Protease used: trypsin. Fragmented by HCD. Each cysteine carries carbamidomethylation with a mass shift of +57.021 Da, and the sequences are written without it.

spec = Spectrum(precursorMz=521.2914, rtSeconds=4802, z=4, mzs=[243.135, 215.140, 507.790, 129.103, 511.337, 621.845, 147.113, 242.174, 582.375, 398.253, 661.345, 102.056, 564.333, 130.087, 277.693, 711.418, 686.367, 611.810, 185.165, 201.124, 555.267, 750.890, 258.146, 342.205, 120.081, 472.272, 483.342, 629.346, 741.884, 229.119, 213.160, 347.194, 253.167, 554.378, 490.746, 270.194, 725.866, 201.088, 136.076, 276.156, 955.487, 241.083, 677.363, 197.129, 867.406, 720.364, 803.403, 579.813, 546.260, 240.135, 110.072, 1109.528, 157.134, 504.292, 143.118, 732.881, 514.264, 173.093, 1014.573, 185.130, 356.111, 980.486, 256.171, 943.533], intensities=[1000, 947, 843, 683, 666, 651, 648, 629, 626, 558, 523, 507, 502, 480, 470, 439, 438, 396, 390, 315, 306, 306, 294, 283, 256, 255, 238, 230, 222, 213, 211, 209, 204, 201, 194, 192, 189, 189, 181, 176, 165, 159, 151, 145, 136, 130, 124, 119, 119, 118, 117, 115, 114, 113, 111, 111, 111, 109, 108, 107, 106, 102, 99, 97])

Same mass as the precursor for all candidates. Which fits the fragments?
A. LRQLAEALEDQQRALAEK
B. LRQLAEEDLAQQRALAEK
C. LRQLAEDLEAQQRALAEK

Answer: B

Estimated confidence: very strong
Assignments:
102.06,immonium E
129.10,y1-H2O
130.09,y1-NH3
147.11,y1
157.13,internal-LA-CO
173.09,internal-AE-CO
185.13,internal-LA
201.09,internal-AE
201.12,internal-DL-CO
229.12,internal-DL
253.17,b2-NH3
256.17,b4++
258.15,y2-H2O
270.19,b2
276.16,y2
347.19,y3
398.25,b3
472.27,y8++
483.34,a4
507.79,y9++
511.34,b4
554.38,a5
564.33,y10++
582.38,b5
621.85,y11++
677.36,y12-H2O++
686.37,y12++
711.42,b6
741.88,y13-H2O++
750.89,y13++
943.53,y8
955.49,b8
1014.57,y9